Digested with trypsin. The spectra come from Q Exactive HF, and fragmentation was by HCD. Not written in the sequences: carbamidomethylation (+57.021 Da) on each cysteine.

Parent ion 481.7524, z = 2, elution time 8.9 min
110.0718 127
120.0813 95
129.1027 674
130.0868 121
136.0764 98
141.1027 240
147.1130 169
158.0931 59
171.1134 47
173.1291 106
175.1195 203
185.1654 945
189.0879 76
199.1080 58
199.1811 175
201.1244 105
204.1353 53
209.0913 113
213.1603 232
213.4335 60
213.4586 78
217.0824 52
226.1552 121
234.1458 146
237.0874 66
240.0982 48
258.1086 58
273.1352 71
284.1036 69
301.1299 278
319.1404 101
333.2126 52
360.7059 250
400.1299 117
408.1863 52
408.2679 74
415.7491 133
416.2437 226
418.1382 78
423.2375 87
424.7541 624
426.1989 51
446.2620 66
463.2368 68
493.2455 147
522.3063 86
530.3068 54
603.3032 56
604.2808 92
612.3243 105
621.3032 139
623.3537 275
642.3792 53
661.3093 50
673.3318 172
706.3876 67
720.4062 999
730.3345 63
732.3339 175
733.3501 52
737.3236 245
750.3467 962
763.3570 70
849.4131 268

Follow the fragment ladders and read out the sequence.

The precursor sits at m/z 481.7524 with charge 2+, so the neutral mass is 961.490 Da.

We read the y series from the C-terminus, starting from water plus a proton (19.018):
y1 147.1130: +128.0952 = K
y2 234.1458: +87.0328 = S
y3 333.2126: +99.0668 = V
y4 493.2455: +160.0329 = C(+57.02)
y5 621.3032: +128.0577 = Q
y6 750.3467: +129.0435 = E
y7 849.4131: +99.0664 = V
MH+ - last y ion: 113.08 = L/I

LVEQCVSK, calculated mass 961.490 Da, is the peptide that was matched. Caveat: nothing in these steps tells L from I.

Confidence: 99%
Identified fragments: y1 +K at 147.1130, y2 +S at 234.1458, y3 +V at 333.2126, y4 +C at 493.2455, y5 +Q at 621.3032, y6 +E at 750.3467, y7 +V at 849.4131, b2 +LV at 213.1603, y1-H2O at 129.1027, y1-NH3 at 130.0868, y5-NH3 at 604.2808, y6-H2O at 732.3339, a2 at 185.1654, int EQC-H2O at 400.1299, int EQC at 418.1382